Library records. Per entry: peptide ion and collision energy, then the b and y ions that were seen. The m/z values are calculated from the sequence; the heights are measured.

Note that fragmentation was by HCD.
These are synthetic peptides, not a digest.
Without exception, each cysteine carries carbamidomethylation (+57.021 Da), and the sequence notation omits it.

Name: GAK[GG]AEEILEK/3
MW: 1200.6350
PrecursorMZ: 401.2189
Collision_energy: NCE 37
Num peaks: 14
129.066 43 b2
147.113 85 y1
186.106 2 b3++
276.155 79 y2
286.145 3 b5++
371.204 59 b3
389.239 100 y3
442.241 15 b4
502.324 30 y4
571.283 7 b5
631.366 16 y5
700.326 7 b6
760.409 11 y6
831.446 11 y7

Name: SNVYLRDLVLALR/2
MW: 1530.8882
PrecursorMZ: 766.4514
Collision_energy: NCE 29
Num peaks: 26
175.119 100 y1
202.082 49 b2
288.203 9 y2
301.151 37 b3
359.240 13 y3
464.214 11 b4
472.324 13 y4
478.306 3 y8++
481.259 4 b8++
530.793 8 b9++
534.848 5 y9++
571.393 7 y5
577.298 5 b5
587.335 12 b10++
616.380 6 y10++
622.854 9 b11++
665.914 7 y11++
684.477 52 y6
733.399 11 b6
799.504 24 y7
848.426 40 b7
961.510 4 b8
1060.579 13 b9
1173.663 14 b10
1244.700 17 b11
1357.784 35 b12

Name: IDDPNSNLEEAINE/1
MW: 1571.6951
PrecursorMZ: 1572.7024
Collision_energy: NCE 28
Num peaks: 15
262.103 6 y2
344.145 4 b3
375.187 4 y3
555.241 12 b5
575.267 3 y5
642.273 20 b6
756.316 59 b7
817.394 4 y7
869.400 80 b8
998.443 51 b9
1127.485 51 b10
1198.522 100 b11
1229.564 23 y11
1311.606 40 b12
1425.649 8 b13

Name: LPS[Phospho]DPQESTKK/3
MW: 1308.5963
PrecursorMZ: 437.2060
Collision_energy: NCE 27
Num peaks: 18
147.113 15 y1
211.144 9 b2
232.147 14 y4++
275.208 11 y2
296.669 3 y5++
376.255 15 y3
378.142 6 b3
409.224 100 y7++
463.287 73 y4
466.738 5 y8++
493.169 74 b4
592.330 83 y5
598.763 29 y10++
718.281 21 b6
720.389 9 y6
817.441 27 y7
847.323 3 b7
932.468 3 y8

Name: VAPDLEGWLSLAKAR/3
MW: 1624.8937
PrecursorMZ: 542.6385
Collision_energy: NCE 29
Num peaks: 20
171.113 28 b2
175.119 6 y1
246.156 2 y2
279.690 2 y5++
323.206 6 y6++
374.251 6 y3
379.748 4 y7++
445.288 19 y4
501.298 19 y9++
558.372 11 y5
565.819 17 y10++
622.362 36 y11++
645.404 23 y6
679.875 36 y12++
728.401 100 y13++
758.488 11 y7
763.920 9 y14++
944.568 2 y8
1001.589 9 y9
1130.632 2 y10

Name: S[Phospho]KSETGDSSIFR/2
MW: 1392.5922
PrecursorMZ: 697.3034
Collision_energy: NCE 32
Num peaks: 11
175.119 18 y1
296.101 4 b2
322.187 5 y2
522.303 6 y4
609.336 44 y5
613.804 4 y11++
724.362 10 y6
781.384 39 y7
882.432 61 y8
1011.474 100 y9
1098.506 98 y10

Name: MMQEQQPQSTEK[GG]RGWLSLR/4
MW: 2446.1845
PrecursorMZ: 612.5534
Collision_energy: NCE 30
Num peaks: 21
175.119 2 y1
263.088 7 b2
375.235 1 y3
391.147 7 b3
444.264 1 y7++
520.189 5 b4
557.969 27 y13+++
565.333 6 y8++
629.854 4 y9++
648.248 5 b5
680.378 11 y10++
723.894 49 y11++
729.042 1 y17+++
731.420 1 y6
772.722 2 y18+++
776.307 4 b6
787.924 14 y12++
836.450 100 y13++
900.479 9 y14++
964.508 6 y15++
1029.030 4 y16++

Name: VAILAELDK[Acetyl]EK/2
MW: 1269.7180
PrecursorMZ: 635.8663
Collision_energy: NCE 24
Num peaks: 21
147.113 4 y1
171.113 32 b2
276.155 2 y2
284.197 61 b3
397.281 16 b4
446.261 7 y3
468.318 12 b5
494.271 6 y8++
550.814 45 y9++
561.288 17 y4
597.361 9 b6
674.372 21 y5
710.445 4 b7
803.415 47 y6
825.472 2 b8
874.452 100 y7
987.536 78 y8
995.577 1 b9
1100.620 25 y9
1124.620 3 b10
1171.657 6 y10